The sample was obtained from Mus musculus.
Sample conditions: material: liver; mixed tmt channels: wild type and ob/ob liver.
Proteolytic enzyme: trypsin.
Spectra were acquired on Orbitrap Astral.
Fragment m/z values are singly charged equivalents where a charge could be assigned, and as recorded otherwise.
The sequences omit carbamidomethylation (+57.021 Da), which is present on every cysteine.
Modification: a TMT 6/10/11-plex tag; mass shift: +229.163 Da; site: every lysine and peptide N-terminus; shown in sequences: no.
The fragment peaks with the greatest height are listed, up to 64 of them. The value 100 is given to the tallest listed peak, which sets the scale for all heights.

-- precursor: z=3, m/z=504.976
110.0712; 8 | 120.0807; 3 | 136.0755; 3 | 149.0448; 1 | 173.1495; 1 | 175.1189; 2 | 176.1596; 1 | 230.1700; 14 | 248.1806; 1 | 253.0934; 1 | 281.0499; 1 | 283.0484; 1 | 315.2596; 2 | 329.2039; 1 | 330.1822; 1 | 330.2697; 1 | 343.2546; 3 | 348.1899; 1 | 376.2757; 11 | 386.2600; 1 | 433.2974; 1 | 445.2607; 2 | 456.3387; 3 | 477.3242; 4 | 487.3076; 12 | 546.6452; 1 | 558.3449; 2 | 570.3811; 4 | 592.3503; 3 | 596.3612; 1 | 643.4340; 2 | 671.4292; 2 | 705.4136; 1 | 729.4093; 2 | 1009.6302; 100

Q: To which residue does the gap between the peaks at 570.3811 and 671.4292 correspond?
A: The gap is 101.0481, which matches threonine (T), residue mass 101.0477.

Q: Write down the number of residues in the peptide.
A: 9 residues long.

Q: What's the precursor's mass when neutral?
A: 1511.906 Da = 3 × (m/z − 1.00728).

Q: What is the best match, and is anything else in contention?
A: IINTIHDTK
Estimated probability: 99%

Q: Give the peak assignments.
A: 376.2757 (y1), 477.3242 (y2), 592.3503 (y3), 729.4093 (y4), 343.2546 (b1), 456.3387 (b2), 570.3811 (b3), 671.4292 (b4), 315.2596 (a1), 643.4340 (a4), 110.0712 (immonium H), 230.1700 (tag ion)